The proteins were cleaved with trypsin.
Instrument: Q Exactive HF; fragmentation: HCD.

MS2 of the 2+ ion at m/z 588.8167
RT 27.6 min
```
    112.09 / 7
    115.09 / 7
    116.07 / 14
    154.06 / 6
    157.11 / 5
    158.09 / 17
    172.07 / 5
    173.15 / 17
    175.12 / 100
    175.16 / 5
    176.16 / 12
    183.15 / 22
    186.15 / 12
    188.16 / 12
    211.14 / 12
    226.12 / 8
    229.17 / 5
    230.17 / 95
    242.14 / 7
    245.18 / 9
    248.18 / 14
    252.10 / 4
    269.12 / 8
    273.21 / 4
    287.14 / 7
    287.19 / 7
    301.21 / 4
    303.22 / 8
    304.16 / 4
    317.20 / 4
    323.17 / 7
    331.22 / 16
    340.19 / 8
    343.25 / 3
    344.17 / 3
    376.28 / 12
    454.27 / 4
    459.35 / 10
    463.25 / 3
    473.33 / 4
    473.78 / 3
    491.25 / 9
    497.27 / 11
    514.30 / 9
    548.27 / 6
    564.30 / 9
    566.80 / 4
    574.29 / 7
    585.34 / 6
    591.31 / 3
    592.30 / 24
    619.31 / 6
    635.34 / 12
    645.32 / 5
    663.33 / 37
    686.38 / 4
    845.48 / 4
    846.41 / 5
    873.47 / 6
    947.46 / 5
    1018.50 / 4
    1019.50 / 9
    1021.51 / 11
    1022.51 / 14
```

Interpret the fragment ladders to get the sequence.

From precursor m/z 588.8167 and charge 2+, the neutral mass comes to 1175.619 Da.

y fragments, read from the C-terminus, starting with one water and one proton (19.018):
y1 175.12: +156.10 = R
y2 304.16: +129.04 = E
y4 514.30: +210.14 = a gap that fits L/I + P (order open)
y5 585.34: +71.04 = A
y6 686.38: +101.04 = T
y7 846.41: +160.03 = C(+57.02)
Last y ion to whole peptide (MH+): 330.22 = T with the terminal +229.16

Beginning at a proton (1.007), read the b ions from the N-terminus:
b1 331.22: +330.21 = T with the terminal +229.16
b2 491.25: +160.03 = C(+57.02)
b3 592.30: +101.05 = T
b4 663.33: +71.03 = A
b6 873.47: +210.14 = a gap that fits L/I + P (order open)
Delta mass, final b ion to full peptide (MH+ minus water): 285.15 = a gap that fits E + R, or V + W (order open)

The steps fix [+229.1629]-TC[+57.0215]TA<210.14>ER, where a mass stands for residues that they leave open.

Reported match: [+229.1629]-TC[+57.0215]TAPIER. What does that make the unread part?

210.14 = PI (calculated 210.137)
Peptide mass: 1175.617 Da (calculated).

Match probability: 0.99
Identified fragments: y1+ = 175.12, y2+ = 304.16, y4+ = 514.30, y5+ = 585.34, y6+ = 686.38, y7+ = 846.41, b1+ = 331.22, b2+ = 491.25, b3+ = 592.30, b4+ = 663.33, b6+ = 873.47, y1-H2O+ = 157.11, y1-NH3+ = 158.09, y2-NH3+ = 287.14, y4-NH3+ = 497.27, b3-H2O+ = 574.29, b4-H2O+ = 645.32, a1+ = 303.22, a2+ = 463.25, a3+ = 564.30, a4+ = 635.34, a6+ = 845.48, int(PIE) = 340.19, imm R-NH3 = 112.09, tag ion = 230.17